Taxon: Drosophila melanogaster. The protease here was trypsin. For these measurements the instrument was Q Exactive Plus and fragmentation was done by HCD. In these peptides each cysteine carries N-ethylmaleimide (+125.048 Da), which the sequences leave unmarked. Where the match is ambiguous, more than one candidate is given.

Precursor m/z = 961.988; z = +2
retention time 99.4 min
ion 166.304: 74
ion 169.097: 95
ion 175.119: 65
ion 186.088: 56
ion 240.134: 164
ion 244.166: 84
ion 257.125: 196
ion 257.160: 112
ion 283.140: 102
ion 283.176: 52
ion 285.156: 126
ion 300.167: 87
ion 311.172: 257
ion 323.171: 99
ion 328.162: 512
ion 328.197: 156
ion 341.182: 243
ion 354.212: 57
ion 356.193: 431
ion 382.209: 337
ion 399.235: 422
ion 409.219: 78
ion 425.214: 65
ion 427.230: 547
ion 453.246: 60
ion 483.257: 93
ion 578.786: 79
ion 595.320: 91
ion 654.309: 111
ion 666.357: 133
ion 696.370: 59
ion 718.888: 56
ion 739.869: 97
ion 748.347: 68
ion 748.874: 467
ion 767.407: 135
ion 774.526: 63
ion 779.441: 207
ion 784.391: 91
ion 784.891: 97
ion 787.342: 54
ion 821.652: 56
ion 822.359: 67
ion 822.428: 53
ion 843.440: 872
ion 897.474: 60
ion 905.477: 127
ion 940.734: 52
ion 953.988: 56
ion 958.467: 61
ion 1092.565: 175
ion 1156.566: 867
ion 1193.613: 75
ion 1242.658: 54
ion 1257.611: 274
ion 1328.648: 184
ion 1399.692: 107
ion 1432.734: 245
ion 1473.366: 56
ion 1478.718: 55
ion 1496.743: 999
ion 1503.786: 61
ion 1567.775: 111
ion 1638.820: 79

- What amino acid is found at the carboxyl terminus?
  That is lysine (K).

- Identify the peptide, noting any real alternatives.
  GGAVAAPAATPTDPGQLGM[Oxidation]PK, 99%

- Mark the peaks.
  int. AP at 169.097, b3 at 186.088, int. AAP at 240.134, y2 at 244.166, a4 at 257.160, int. PGQ at 283.140, b4 at 285.156, int. AAPA at 311.172, a5 at 328.197, int. PAAT at 341.182, b5 at 356.193, a6 at 399.235, b6-H2O at 409.219, b6 at 427.230, int. PGQLG at 453.246, y11++ at 578.786, b8 at 595.320, b9 at 666.357, y15-H2O++ at 739.869, y15++ at 748.874, b10 at 767.407, y8-CH4SO at 779.441, y16++ at 784.391, y16++ isotope at 784.891, y8 at 843.440, y9 at 958.467, y11-CH4SO at 1092.565, y11 at 1156.566, y12-CH4SO at 1193.613, y12 at 1257.611, y13 at 1328.648, y14 at 1399.692, y15-CH4SO at 1432.734, y15 at 1496.743, y16-CH4SO at 1503.786, y16 at 1567.775, y17 at 1638.820

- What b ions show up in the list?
  b3, b4, b5, b6, b8, b9 and b10.

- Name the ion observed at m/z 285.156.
  For m/z 285.156, the assignment is b4: the first 4 residues (GGAV), charge 1+.